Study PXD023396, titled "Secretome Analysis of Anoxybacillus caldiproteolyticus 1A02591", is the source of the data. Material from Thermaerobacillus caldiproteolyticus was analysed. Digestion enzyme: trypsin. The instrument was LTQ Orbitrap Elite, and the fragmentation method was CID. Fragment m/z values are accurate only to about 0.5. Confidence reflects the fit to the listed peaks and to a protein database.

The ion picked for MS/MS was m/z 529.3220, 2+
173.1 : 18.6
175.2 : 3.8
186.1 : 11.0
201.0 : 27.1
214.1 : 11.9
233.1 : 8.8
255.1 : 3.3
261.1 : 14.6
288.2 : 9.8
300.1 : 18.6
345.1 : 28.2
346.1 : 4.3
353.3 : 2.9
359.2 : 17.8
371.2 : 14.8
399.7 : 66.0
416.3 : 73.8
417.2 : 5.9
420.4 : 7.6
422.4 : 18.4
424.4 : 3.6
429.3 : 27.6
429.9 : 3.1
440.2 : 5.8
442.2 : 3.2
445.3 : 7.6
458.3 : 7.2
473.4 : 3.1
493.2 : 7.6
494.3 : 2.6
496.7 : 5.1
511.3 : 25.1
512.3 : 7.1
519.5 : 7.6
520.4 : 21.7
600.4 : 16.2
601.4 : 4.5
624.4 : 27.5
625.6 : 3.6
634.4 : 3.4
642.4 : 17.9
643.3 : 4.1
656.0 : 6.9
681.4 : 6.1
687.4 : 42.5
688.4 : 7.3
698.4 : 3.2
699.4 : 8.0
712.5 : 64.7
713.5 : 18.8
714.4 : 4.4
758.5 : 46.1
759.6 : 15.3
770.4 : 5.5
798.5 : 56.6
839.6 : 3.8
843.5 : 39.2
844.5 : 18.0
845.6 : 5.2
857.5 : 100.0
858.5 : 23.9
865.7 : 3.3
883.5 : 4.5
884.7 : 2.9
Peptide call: TVVASALGALR (very high, 99%)
Calculated mass: 1056.6291 Da | Share of listed intensity explained: 58% | Protein match: Aspartate--tRNA(Asp/Asn) ligase (aspS, A0A7V9Z3Y5) | Residues: 401-411 | Protein's organism: Thermaerobacillus caldiproteolyticus | Measured neutral mass: 1056.629 Da
Annotation: 857.5 y9 | 416.3 y4 | 758.5 y8 | 687.4 y7 | 429.3 y9^2+ | 624.4 b7-H2O | 201.0 b2 | 511.3 b6-H2O | 858.5 y9 M+1 | 520.4 precursor-H2O^2+ | 300.1 b3 | 173.1 a2 | 642.4 b7 | 359.2 y3 | 600.4 y6 | 759.6 y8 M+1 | 371.2 b4 | 288.2 y2 | 699.4 b8 | 688.4 y7 M+1 | 458.3 b5 | 681.4 b8-H2O | 417.2 y4 M+1 | 440.2 b5-H2O | 770.4 b9 | 883.5 b10 | 601.4 y6 M+1 | 643.3 b7 M+1 | 839.6 y9-H2O | 175.2 y1 | 353.3 b4-H2O | 884.7 b10 M+1